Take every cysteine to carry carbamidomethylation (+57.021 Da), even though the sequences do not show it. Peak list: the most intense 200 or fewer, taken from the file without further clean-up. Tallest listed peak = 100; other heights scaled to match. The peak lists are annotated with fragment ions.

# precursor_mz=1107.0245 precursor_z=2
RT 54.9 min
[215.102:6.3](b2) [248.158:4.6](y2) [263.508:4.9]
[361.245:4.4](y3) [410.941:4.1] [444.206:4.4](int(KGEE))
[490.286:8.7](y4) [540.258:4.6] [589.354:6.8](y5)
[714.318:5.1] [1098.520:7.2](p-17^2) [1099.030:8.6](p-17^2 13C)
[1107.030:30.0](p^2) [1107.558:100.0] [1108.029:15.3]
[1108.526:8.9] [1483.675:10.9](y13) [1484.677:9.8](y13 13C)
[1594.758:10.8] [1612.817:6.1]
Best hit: VDASTQKGEESETFDVELTK (confidence 0.90)
Mods: none
Molecular formula: C93H149N23O39
Calculated mass: 2212.0383 Da
Matched intensity: 39%
Bond coverage: 6 of 19
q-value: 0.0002

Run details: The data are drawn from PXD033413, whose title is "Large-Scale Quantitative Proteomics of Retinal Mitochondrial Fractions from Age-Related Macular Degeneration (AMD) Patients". Biological source: Homo sapiens. Sample details: material: retinal pigment epithelium, organelle-enriched fraction; clinical group: early AMD (Minnesota Grading System stage 2). The protease here was trypsin. The instrument in this experiment was Orbitrap Fusion Lumos.